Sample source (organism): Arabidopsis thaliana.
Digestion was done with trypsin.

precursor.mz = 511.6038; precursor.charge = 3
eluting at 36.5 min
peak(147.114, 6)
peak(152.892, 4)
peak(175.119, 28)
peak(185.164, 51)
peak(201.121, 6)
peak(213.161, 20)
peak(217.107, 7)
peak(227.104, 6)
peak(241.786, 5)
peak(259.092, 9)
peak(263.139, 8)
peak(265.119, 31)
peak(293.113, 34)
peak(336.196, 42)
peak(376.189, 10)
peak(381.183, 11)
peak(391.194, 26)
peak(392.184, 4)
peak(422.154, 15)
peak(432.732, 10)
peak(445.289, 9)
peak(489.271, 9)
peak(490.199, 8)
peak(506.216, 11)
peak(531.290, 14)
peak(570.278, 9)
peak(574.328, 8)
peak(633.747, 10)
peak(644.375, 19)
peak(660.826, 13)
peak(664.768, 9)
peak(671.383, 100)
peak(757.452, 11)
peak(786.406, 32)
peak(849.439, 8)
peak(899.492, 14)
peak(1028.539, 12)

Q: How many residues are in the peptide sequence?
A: The peptide has 13 residues.

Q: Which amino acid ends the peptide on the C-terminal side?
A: Arginine, written R.

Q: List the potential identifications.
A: LVYEELDPEAAKR - confident

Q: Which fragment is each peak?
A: 175.119 -> y1; 185.164 -> a2; 213.161 -> b2; 227.104 -> internal PE; 259.092 -> internal EE; 263.139 -> internal VY; 265.119 -> internal YE-CO; 293.113 -> internal YE; 336.196 -> y6 2+; 392.184 -> internal VYE; 422.154 -> internal YEE; 445.289 -> y4; 574.328 -> y5; 660.826 -> y11 2+; 671.383 -> y6; 786.406 -> y7; 899.492 -> y8; 1028.539 -> y9